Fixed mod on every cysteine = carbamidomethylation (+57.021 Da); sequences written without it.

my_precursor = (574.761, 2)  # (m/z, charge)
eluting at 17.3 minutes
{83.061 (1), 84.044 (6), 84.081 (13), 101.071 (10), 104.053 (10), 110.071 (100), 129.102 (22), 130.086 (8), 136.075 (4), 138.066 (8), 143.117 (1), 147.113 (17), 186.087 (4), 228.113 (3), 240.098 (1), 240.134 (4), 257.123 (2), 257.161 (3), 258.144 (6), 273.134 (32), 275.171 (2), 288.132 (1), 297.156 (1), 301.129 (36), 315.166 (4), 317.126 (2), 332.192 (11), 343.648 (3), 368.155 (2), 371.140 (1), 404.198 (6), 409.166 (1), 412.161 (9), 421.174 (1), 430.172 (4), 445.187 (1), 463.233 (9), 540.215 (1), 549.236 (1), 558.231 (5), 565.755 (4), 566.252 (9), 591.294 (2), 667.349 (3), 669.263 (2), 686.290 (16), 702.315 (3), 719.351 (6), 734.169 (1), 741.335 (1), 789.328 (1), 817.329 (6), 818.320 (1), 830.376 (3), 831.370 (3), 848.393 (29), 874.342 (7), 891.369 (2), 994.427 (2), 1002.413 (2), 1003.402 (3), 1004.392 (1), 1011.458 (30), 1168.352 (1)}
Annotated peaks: 147.113 (y1), 275.171 (y2), 332.192 (y3), 463.233 (y4), 591.294 (y5), 719.351 (y6), 848.393 (y7), 1011.458 (y8), 301.129 (b2), 430.172 (b3), 558.231 (b4), 686.290 (b5), 343.648 (b5^2+), 817.329 (b6), 409.166 (b6^2+), 874.342 (b7), 1002.413 (b8), 129.102 (y1-18), 130.086 (y1-17), 257.161 (y2-18), 258.144 (y2-17), 315.166 (y3-17), 830.376 (y7-18), 831.370 (y7-17), 994.427 (y8-17), 412.161 (b3-18), 540.215 (b4-18), 669.263 (b5-17), 273.134 (a2), 565.755 (precursor-18^2+), 566.252 (precursor-17^2+), 186.087 (internal GQ), 257.123 (internal QQ), 317.126 (internal QMG), 421.174 (internal YEQ), 445.187 (internal QQMG), 84.044 (imm(E-18)), 84.081 (imm(K-17)), 101.071 (imm(Q)), 104.053 (imm(M)), 110.071 (imm(H)), 136.075 (imm(Y))
Assignment: HYEQQMGQK (99%)
Modified residues: none; Formula: C48H73N15O16S; Calculated mass: 1147.5080 Da; Cleavages seen: 8 of 8; Precursor neutral mass: 1147.507 Da; Order not shown by the fragments: none

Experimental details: The sample comes from Homo sapiens. Conditions of this sample: strain: HCA2-hTert; material: primary fibroblasts; genotype: ATG5 knockout; treatment: heavy SILAC labeling (13C6 Arg, 13C6 Lys); time: 4 days of labeling; medium: SILAC MEM with 15% dialyzed FBS; setting: confluent quiescent culture; fraction: 2. Fragmentation method: HCD.